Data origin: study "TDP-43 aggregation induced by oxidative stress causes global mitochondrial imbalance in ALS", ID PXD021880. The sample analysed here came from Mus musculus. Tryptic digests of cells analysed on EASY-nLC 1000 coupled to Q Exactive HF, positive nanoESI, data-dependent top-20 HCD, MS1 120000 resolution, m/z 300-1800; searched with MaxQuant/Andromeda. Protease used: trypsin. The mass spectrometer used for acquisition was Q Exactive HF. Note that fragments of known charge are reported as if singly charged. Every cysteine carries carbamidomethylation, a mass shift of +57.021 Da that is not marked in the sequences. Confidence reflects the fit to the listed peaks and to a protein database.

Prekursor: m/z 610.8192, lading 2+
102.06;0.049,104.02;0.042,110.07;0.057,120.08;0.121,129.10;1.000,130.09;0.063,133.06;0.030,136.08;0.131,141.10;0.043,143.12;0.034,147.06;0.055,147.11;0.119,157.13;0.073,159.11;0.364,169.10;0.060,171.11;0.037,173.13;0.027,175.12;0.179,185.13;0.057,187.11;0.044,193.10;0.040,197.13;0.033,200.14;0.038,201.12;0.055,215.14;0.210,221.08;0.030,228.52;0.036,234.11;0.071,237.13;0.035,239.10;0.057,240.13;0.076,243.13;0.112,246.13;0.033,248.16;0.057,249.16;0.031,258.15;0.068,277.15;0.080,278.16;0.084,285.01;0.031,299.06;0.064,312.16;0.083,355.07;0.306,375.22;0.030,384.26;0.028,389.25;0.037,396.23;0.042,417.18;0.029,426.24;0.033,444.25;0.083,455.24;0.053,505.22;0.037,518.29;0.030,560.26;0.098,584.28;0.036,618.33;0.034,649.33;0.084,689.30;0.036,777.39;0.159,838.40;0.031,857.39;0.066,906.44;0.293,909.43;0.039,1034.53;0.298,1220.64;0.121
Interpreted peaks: imm(E) = 102.06, a_2 = 159.11, b_2-H2O = 169.10, y_1 = 175.12, b_2 = 187.11, y_3 = 389.25, b_4-H2O = 426.24, b_4 = 444.25, y_4 = 518.29, y_5 = 649.33, y_6 = 777.39, y_7 = 906.44, y_8 = 1034.53, p = 1220.64
Candidates, best first:
  SVKEQMETIR | 99%
Modified residues: none | Elemental formula: C50H89N15O18S | Theoretical neutral mass: 1219.6231 Da | Mass error: +0.6 ppm | Share of listed intensity explained: 31% | Backbone bonds with an ion: 7 of 9 | Protein match: Probable ATP-dependent RNA helicase DDX41 (Ddx41, Q91VN6) | Stretches of unproven order: S1-V2, T8-I9